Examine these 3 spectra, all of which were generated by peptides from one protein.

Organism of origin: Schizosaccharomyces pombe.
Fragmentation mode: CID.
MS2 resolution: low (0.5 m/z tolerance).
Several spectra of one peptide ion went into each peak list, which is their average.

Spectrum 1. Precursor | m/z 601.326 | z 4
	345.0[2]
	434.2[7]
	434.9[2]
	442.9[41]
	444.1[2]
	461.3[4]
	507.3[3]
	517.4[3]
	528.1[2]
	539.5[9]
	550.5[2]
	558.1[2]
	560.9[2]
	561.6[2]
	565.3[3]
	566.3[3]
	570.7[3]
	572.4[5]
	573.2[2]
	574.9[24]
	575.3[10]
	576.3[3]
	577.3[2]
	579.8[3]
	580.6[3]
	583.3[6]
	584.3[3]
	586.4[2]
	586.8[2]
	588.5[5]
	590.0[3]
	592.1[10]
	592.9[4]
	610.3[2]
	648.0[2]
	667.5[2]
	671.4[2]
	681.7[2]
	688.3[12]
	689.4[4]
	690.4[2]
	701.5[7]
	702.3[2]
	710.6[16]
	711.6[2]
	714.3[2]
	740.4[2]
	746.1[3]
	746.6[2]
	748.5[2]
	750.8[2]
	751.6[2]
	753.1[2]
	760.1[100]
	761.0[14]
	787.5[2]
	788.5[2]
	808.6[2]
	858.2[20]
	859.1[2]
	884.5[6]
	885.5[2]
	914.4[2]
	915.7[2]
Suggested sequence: VGHENFVSIHVSLVPVINGEQK, high
What each peak is: {"442.9": "y8 2+", "461.3": "y4", "539.5": "b15 3+", "575.3": "y5", "576.3": "y5 13C", "592.1": "y11 2+", "688.3": "y6", "689.4": "y6 13C", "710.6": "y13 2+ or b13 2+", "760.1": "b14 2+", "787.5": "y7", "858.2": "b16 2+", "884.5": "y8", "885.5": "y8 13C"}

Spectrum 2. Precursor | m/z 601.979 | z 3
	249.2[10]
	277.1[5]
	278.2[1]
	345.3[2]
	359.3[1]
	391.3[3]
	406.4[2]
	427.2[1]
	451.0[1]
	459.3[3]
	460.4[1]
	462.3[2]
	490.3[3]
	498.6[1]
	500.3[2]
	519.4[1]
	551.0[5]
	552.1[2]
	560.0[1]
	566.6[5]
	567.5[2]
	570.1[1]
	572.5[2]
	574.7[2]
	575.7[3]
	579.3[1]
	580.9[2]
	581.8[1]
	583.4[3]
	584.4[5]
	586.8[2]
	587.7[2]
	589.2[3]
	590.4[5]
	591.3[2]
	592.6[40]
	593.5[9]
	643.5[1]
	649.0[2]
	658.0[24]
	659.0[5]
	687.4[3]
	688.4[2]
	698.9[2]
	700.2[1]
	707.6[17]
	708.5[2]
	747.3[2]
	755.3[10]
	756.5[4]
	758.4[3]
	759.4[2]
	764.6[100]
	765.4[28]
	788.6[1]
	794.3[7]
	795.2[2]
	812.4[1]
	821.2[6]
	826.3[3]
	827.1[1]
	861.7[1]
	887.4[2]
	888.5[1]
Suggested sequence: YLNVTLTHDNNITTGK, high
What each peak is: {"249.2": "a2", "277.1": "b2", "391.3": "b3", "490.3": "b4", "551.0": "y10 2+", "658.0": "y12 2+", "687.4": "b6-NH3", "707.6": "y13 2+", "747.3": "y7", "755.3": "y14-H2O 2+", "764.6": "y14 2+"}

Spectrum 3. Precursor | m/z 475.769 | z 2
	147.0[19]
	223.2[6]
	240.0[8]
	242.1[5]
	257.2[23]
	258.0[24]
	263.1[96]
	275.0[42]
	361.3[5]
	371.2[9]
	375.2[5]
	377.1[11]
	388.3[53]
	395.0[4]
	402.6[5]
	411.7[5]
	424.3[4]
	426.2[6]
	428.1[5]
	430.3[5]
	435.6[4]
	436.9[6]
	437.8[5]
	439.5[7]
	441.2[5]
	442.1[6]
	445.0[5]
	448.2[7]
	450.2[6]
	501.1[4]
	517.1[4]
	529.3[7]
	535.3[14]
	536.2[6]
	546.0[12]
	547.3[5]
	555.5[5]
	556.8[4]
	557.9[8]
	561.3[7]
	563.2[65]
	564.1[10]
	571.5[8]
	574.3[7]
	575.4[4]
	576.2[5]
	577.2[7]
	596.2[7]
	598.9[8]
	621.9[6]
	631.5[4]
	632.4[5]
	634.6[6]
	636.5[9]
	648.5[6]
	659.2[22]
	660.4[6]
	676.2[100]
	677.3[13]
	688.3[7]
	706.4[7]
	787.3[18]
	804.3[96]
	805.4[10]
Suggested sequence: VYSNVIQK, fairly high
What each peak is: {"147.0": "y1", "257.2": "y2-H2O", "258.0": "y2-NH3", "263.1": "b2", "275.0": "y2", "371.2": "y3-NH3", "388.3": "y3", "563.2": "b5", "564.1": "b5 13C", "659.2": "b6-NH3", "676.2": "b6", "677.3": "b6 13C", "688.3": "y6", "787.3": "b7-NH3", "804.3": "b7", "805.4": "b7 13C"}

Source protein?
CTP synthase (ura7, O42644).

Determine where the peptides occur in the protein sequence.
YLNVTLTHDNNITTGK (77-92), VYSNVIQK (93-100), VGHENFVSIHVSLVPVINGEQK (170-191).

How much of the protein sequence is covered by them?
In residues: 46 of 600, or 8%.